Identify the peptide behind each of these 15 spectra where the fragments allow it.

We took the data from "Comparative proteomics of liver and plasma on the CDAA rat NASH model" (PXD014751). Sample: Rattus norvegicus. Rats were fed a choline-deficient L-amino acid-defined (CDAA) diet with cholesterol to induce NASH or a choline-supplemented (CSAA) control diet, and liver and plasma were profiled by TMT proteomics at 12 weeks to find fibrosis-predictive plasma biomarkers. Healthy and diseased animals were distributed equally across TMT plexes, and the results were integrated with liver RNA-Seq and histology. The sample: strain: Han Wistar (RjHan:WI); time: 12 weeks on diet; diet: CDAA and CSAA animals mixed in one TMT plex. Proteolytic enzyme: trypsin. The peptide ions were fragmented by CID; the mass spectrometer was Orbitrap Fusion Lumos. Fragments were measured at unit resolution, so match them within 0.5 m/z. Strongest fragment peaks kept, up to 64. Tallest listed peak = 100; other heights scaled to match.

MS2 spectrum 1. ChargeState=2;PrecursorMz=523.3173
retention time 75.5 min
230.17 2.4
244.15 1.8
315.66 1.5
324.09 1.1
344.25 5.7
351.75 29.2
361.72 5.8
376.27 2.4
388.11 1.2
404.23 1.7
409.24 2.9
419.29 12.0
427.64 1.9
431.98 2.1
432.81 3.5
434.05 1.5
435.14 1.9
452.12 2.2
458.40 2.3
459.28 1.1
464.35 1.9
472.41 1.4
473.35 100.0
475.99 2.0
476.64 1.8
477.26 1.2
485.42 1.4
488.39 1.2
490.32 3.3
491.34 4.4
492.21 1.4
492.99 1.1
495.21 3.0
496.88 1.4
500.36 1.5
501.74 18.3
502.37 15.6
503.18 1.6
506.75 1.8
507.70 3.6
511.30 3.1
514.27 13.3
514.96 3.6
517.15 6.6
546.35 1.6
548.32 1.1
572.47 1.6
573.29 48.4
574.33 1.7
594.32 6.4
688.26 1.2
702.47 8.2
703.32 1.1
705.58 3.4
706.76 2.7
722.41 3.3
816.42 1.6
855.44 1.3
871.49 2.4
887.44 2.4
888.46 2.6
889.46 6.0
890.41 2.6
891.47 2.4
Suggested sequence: unassigned

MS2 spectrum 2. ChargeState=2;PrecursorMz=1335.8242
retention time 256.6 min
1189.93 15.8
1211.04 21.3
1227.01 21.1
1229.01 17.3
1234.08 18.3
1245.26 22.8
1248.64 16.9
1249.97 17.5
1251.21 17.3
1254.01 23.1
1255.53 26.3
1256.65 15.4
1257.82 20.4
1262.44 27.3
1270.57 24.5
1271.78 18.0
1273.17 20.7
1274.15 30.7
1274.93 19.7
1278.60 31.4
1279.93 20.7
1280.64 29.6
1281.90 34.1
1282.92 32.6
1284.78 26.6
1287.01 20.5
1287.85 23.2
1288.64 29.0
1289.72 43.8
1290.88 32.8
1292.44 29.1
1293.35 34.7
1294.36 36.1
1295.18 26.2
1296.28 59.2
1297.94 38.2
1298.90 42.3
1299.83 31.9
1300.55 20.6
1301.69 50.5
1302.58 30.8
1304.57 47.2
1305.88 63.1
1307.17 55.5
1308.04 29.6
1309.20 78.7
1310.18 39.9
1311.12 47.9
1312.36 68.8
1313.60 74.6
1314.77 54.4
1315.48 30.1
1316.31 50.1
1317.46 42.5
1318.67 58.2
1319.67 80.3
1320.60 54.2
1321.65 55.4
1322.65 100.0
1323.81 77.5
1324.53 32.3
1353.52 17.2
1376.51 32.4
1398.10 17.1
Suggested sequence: unassigned

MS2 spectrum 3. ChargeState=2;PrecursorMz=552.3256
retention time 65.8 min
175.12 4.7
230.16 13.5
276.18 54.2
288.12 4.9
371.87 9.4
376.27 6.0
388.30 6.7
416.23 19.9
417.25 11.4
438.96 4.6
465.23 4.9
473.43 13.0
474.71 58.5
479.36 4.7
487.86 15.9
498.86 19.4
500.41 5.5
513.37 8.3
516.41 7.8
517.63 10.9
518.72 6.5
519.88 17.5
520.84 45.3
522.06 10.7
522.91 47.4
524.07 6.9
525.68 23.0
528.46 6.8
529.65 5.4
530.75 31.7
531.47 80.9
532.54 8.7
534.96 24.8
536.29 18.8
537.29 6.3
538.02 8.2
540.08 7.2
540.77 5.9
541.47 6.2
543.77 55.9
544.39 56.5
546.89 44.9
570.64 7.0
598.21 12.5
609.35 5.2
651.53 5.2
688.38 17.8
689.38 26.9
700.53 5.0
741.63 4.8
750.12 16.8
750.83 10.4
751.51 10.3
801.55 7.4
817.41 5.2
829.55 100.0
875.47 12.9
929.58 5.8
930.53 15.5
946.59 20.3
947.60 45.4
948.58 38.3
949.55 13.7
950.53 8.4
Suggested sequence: unknown

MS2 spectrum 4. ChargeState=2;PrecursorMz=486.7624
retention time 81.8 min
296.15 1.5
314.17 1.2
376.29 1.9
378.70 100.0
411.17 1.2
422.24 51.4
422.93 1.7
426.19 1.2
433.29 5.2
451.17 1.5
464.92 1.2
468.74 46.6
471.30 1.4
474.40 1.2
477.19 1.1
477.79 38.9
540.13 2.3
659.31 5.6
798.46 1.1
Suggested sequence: [Acetyl]-SSPPEGK[TMT6plex] (prob. 95%)
Identified fragments:
376.29  y1
378.70  y5(2+)
411.17  b4
422.24  y6(2+)
433.29  y2
477.79  parent-H2O(2+)
540.13  b5
659.31  y4

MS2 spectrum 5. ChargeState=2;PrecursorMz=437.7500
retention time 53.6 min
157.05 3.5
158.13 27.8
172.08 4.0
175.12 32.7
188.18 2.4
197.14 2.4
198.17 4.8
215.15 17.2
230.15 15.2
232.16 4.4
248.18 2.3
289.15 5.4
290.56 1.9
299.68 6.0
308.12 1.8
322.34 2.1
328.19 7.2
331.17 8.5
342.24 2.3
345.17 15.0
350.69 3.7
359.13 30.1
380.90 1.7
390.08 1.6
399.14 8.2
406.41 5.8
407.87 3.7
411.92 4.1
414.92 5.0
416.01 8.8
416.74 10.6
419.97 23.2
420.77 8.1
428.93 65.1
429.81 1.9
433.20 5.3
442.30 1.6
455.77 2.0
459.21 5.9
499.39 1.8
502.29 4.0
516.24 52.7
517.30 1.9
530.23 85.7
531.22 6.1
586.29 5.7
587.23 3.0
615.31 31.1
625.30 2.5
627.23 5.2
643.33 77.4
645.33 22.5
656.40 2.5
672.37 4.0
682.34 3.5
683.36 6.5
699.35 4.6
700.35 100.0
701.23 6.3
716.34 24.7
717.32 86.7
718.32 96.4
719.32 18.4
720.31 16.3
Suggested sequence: [TMT6plex]-DGGALGR (prob. 55%) / something else (prob. 45%)
Identified fragments:
157.05  y1-H2O
158.13  y1-NH3
175.12  y1
215.15  y2-NH3
232.16  y2
328.19  y3-NH3
345.17  b1 or y3
399.14  y4-NH3
428.93  parent-H2O(2+)
459.21  b3
502.29  a4
530.23  y6
531.22  y6 13C
625.30  b5-H2O
643.33  b5
672.37  a6
682.34  b6-H2O
700.35  b6
701.23  b6 13C

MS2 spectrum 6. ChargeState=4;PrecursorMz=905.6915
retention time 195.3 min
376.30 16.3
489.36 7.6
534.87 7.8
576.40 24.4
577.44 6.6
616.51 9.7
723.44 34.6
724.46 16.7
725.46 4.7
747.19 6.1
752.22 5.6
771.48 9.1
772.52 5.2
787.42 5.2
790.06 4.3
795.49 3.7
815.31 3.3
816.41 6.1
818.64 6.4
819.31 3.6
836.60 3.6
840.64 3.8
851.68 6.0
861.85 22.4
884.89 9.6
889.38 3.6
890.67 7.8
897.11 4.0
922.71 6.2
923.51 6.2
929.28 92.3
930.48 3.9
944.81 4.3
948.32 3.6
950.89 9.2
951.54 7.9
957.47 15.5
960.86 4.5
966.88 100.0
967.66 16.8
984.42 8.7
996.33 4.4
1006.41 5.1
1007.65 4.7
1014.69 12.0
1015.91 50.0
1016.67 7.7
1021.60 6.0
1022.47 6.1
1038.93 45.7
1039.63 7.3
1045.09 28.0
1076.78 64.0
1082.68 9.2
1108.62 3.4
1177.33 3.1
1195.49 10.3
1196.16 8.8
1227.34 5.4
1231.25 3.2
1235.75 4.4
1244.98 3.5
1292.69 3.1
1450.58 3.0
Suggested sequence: [TMT6plex]-TLVLDC[Carbamidomethyl]HYPEDEIGHEDEAESDIFSIK[TMT6plex] (prob. 98%)
Identified fragments:
376.30  y1
489.36  y2
534.87  b7(2+)
576.40  y3
577.44  y3 13C
616.51  b8(2+)
723.44  y4
724.46  y4 13C
771.48  b5
772.52  b5 13C
836.60  y5
950.89  y15-H2O(2+) or y22(3+)
951.54  y6
966.88  b23(3+)
1021.60  y7-NH3
1195.49  y19(2+)

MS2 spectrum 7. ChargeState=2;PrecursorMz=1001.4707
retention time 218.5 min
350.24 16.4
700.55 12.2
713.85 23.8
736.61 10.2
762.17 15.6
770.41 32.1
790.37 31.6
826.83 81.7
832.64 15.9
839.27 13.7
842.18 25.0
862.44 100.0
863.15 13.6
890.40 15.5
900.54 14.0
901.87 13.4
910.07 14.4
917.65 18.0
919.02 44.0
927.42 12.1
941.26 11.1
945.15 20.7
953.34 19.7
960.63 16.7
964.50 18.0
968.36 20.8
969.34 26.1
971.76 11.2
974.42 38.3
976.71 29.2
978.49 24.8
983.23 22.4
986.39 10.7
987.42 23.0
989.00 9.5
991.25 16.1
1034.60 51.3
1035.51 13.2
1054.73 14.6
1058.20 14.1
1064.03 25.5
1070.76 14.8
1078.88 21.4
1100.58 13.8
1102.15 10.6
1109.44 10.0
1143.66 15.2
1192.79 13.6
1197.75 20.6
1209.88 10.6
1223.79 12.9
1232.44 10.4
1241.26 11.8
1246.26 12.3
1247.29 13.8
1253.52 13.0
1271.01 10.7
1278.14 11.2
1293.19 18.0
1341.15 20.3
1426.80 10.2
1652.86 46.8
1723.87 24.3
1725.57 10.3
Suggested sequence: not identified

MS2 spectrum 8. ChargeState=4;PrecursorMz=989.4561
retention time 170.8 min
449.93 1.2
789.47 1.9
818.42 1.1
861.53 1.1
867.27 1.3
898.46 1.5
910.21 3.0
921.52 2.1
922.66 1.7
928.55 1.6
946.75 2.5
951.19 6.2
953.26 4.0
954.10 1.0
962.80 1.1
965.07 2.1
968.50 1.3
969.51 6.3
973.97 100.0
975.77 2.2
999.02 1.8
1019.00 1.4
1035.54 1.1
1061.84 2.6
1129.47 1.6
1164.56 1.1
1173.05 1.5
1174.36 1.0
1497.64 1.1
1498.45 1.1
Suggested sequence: not identified

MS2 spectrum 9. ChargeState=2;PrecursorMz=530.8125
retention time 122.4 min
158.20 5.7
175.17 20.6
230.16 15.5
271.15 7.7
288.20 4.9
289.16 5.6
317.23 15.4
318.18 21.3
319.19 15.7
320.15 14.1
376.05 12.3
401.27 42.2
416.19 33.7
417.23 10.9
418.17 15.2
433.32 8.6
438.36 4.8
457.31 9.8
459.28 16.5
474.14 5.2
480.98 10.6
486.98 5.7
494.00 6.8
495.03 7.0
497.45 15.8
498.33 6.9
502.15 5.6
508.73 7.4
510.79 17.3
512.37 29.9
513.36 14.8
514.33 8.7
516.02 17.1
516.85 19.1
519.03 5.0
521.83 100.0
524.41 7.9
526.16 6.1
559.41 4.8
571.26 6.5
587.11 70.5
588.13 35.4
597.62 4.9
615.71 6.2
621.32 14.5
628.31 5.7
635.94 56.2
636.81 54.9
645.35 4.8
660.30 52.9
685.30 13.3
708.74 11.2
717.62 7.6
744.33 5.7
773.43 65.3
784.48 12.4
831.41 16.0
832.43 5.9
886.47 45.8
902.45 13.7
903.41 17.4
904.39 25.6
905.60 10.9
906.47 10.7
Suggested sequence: [TMT6plex]-SVDEILR (prob. 50%) / something else (prob. 50%)
Identified fragments:
175.17  y1
271.15  y2-NH3
288.20  y2
289.16  a1
317.23  b1
401.27  y3
416.19  b2
417.23  b2 13C
521.83  parent-H2O(2+)
628.31  y5-NH3
645.35  y5
660.30  b4
744.33  y6
773.43  b5
886.47  b6

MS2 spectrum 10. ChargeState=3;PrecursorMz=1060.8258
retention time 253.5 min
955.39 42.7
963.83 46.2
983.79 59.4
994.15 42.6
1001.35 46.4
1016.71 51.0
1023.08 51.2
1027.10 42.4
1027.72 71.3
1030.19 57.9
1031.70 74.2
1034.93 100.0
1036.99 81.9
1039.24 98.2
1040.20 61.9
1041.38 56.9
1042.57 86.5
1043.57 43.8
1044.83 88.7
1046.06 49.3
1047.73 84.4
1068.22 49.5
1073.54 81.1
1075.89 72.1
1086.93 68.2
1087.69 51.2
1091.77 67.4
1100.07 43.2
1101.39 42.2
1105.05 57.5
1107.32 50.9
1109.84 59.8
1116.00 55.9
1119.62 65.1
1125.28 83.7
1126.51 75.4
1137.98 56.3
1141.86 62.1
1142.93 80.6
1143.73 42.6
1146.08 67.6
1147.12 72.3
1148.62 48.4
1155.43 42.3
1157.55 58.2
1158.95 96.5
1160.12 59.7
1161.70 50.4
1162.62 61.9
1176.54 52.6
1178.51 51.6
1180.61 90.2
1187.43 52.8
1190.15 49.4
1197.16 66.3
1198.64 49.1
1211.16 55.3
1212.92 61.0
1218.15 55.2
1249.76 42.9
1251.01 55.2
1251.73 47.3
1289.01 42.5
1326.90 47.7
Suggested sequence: unassigned

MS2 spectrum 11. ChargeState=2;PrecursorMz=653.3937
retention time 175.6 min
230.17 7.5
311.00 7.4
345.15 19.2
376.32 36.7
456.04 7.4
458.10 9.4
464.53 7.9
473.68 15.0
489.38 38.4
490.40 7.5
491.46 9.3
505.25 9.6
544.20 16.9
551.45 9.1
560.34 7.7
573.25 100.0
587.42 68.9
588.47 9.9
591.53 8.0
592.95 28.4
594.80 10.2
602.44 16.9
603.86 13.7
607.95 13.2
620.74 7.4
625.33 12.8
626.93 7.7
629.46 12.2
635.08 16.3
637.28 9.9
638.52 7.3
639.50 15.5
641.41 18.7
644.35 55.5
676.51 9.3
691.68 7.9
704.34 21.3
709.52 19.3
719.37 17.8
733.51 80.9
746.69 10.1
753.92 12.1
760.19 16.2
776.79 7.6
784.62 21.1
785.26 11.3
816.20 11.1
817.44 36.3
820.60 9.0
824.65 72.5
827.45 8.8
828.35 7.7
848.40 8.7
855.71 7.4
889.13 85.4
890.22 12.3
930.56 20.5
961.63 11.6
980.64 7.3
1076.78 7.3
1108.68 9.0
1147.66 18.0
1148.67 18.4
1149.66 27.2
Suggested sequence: [TMT6plex]-DLDMLIK[TMT6plex] (prob. 90%)
Identified fragments:
345.15  b1
376.32  y1
489.38  y2
490.40  y2 13C
573.25  b3
602.44  y3
644.35  parent-H2O(2+)
704.34  b4
733.51  y4
817.44  b5
848.40  y5
930.56  b6
961.63  y6

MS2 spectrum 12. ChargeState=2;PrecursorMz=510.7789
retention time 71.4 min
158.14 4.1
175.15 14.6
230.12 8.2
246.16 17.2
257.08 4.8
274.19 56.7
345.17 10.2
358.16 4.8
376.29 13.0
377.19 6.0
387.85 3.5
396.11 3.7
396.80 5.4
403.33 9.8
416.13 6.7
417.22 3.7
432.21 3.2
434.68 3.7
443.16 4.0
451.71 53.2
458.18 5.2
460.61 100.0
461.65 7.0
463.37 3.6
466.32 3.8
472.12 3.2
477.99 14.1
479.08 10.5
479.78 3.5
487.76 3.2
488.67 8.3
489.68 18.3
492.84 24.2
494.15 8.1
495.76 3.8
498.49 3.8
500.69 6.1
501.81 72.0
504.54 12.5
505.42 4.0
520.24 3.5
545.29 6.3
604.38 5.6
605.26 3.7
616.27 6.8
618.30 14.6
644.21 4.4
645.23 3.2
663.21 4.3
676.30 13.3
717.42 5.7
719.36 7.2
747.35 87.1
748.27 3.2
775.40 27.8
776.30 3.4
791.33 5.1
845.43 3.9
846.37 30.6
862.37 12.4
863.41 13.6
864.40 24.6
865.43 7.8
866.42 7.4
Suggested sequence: [TMT6plex]-DSSVEVR (prob. 80%) / something else (prob. 20%)
Identified fragments:
158.14  y1-NH3
175.15  y1
274.19  y2
345.17  b1
403.33  y3
432.21  b2
501.81  parent-H2O(2+)
618.30  b4
676.30  y6
719.36  a5
747.35  b5
748.27  b5 13C
846.37  b6

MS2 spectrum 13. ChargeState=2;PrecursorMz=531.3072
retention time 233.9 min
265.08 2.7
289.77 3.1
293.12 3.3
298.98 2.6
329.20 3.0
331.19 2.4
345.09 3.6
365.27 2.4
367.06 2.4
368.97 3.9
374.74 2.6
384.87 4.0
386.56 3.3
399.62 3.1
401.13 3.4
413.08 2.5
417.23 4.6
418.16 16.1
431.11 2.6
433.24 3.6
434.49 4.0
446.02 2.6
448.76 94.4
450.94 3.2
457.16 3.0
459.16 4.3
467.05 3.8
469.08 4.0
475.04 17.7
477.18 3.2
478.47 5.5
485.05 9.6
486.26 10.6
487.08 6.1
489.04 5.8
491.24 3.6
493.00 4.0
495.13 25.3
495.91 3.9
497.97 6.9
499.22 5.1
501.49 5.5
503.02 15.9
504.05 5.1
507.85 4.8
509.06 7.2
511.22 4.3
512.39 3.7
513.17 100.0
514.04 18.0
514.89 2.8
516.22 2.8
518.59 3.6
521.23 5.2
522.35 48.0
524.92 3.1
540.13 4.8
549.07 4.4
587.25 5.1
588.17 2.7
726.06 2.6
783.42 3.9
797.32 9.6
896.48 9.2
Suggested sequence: unidentified

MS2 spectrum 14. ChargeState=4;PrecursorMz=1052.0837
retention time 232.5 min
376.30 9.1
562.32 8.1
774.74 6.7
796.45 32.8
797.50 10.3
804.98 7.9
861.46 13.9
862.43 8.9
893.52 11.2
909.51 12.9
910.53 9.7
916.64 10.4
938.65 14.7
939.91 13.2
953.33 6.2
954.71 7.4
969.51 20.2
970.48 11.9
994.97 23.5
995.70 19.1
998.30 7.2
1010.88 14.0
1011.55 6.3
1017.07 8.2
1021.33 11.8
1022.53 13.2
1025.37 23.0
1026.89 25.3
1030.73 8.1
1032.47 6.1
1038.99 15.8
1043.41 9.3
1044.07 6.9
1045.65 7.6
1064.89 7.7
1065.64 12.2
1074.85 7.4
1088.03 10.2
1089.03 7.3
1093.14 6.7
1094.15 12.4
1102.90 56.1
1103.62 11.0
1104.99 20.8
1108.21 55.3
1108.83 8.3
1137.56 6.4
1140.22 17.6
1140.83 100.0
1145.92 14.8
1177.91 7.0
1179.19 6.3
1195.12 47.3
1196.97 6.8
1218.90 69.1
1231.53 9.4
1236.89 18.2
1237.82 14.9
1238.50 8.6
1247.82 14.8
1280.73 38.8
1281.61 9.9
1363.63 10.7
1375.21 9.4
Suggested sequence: none found

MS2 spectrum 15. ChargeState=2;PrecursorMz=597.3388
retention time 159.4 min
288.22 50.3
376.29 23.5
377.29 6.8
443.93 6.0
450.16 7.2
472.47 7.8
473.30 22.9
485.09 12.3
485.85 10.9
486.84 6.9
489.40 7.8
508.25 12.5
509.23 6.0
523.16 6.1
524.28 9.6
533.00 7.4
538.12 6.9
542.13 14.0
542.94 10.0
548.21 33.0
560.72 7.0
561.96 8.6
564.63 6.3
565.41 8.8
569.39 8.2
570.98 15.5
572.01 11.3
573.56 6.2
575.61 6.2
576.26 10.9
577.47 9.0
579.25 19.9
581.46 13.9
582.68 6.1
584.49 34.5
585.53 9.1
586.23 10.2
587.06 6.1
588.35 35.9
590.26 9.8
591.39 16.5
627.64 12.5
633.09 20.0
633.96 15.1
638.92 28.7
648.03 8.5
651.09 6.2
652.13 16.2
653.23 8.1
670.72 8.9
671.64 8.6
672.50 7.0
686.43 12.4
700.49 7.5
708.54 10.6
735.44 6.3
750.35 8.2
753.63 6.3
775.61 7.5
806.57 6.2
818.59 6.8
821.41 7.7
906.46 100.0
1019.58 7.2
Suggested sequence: no confident match